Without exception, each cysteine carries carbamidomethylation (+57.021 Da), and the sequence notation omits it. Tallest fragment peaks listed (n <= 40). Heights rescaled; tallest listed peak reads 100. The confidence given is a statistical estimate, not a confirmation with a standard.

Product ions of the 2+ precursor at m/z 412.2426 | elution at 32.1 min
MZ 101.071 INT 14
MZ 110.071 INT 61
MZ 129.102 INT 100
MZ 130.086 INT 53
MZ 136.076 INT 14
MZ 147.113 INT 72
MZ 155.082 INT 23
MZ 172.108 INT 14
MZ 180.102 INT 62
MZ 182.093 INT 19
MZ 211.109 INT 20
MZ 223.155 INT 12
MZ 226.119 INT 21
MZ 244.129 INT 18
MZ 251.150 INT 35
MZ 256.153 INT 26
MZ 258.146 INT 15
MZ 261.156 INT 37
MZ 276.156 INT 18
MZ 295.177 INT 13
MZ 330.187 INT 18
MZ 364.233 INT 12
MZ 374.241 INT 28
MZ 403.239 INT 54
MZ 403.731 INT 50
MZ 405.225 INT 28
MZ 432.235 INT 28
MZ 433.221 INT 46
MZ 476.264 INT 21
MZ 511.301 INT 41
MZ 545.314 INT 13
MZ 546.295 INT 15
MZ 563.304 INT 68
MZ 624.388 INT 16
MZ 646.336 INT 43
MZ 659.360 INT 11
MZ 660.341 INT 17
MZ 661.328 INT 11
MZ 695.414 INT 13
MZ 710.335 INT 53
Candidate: QAIHLNK - 99%
Modified residues: none
Calculated mass: 822.4712 Da
Share of listed intensity explained: 66%
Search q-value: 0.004
Measured neutral mass: 822.471 Da
Interpreted peaks: 101.071: a1; 110.071: imm. H; 129.102: y1-18; 130.086: y1-17; 147.113: y1; 172.108: a2; 182.093: b2-18; 223.155: IH-28 internal; 244.129: y2-17; 251.150: IH internal; 256.153: y4^2+; 261.156: y2; 295.177: b3-18; 330.187: b6-18^2+; 364.233: IHL internal; 374.241: y3; 403.239: precursor-18^2+; 403.731: precursor-17^2+; 432.235: b4-18; 433.221: b4-17; 511.301: y4; 624.388: y5; 659.360: b6-18; 660.341: b6-17; 695.414: y6

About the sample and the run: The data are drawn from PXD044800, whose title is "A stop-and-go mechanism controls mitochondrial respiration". Sample from Saccharomyces cerevisiae. The sample: material: mitochondria. The digest was prepared with trypsin. Data were collected on Orbitrap Exploris 480.